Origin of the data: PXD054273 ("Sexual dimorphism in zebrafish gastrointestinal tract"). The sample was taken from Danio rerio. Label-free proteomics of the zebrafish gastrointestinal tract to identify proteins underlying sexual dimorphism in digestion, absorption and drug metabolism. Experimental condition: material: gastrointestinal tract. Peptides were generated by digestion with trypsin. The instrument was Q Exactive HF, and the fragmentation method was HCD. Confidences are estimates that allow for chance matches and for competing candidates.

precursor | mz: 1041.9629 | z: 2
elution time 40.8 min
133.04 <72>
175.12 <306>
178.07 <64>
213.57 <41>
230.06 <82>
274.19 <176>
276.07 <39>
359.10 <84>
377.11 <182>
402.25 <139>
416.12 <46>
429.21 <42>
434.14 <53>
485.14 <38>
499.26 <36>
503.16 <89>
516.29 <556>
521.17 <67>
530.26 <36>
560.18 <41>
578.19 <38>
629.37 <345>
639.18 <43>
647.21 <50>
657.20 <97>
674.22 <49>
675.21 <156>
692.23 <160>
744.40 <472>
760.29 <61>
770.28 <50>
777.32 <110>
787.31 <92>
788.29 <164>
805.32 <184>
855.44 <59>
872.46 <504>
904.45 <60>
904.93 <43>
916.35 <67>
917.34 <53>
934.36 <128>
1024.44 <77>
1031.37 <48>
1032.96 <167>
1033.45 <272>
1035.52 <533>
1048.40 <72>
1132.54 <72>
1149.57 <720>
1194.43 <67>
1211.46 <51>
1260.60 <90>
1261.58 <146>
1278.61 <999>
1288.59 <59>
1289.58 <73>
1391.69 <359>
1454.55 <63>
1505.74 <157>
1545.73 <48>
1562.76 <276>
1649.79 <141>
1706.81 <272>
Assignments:
mz,ion
133.04,a1
175.12,y1
274.19,y2
276.07,b2
359.10,b3-H2O
377.11,b3
402.25,y3
416.12,b4-H2O
434.14,b4
499.26,y4-NH3
503.16,b5-H2O
516.29,y4
521.17,b5
560.18,b6-H2O
578.19,b6
629.37,y5
674.22,b7-H2O
675.21,b7-NH3
692.23,b7
744.40,y6
777.32,a8
787.31,b8-H2O
788.29,b8-NH3
805.32,b8
855.44,y7-NH3
872.46,y7
916.35,b9-H2O
917.34,b9-NH3
934.36,b9
1031.37,b10-NH3
1032.96,parent-H2O^2+
1033.45,parent-NH3^2+
1035.52,y8
1048.40,b10
1132.54,y9-NH3
1149.57,y9
1194.43,b11-NH3
1211.46,b11
1260.60,y10-H2O
1261.58,y10-NH3
1278.61,y10
1391.69,y11
1454.55,b13
1505.74,y12
1545.73,y13-NH3
1562.76,y13
1649.79,y14
1706.81,y15
Ranking:
#1 C(+57.02)N(+0.98)TGSGNIENYQDINQVR | 99%
Theoretical neutral mass: 2081.9072 Da
Precursor error: +1.9 ppm
Explained intensity: 91%
Backbone bonds with an ion: 16 of 17
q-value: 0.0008
Species: Danio rerio
Measured neutral mass: 2081.911 Da